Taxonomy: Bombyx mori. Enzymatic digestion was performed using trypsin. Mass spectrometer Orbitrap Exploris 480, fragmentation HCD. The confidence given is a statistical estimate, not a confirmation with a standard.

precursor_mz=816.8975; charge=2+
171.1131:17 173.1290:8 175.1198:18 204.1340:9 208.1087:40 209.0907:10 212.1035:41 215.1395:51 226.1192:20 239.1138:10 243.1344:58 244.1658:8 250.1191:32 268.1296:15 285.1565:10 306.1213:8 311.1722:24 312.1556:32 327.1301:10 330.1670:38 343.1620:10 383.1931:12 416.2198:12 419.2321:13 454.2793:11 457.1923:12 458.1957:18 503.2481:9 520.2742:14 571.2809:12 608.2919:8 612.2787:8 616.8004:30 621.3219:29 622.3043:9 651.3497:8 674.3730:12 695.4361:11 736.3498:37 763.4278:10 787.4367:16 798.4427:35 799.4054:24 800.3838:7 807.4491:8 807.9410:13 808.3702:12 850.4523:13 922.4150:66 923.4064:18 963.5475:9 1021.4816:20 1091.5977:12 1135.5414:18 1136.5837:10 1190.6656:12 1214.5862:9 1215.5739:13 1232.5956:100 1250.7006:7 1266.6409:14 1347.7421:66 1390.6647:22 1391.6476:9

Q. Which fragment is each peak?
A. {"520.2742": "y5", "621.3219": "y6 +T", "736.3498": "y7 +D", "1135.5414": "y10 +NVW", "1232.5956": "y11 +P", "616.8004": "y11++", "1390.6647": "y13 +SA", "243.1344": "b2 +LE", "330.1670": "b3 +S", "503.2481": "y5-NH3", "1215.5739": "y11-NH3", "608.2919": "y11-NH3++", "312.1556": "b3-H2O", "383.1931": "b4-H2O", "215.1395": "a2", "212.1035": "PN internal", "311.1722": "PNV internal", "612.2787": "PNVWD internal"}

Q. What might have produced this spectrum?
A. LESAPNVWDTTGNTK
Est. probability: 99%

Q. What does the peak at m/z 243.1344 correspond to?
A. m/z 243.1344 is assigned as b2, that is, the first 2 residues (LE), charge 1+.

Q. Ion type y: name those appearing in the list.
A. y5, y6, y7, y10, y11 and y13.

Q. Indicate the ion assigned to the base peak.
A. At m/z 1232.5956: y11, corresponding to the last 11 residues (PNVWDTTGNTK), charge 1+.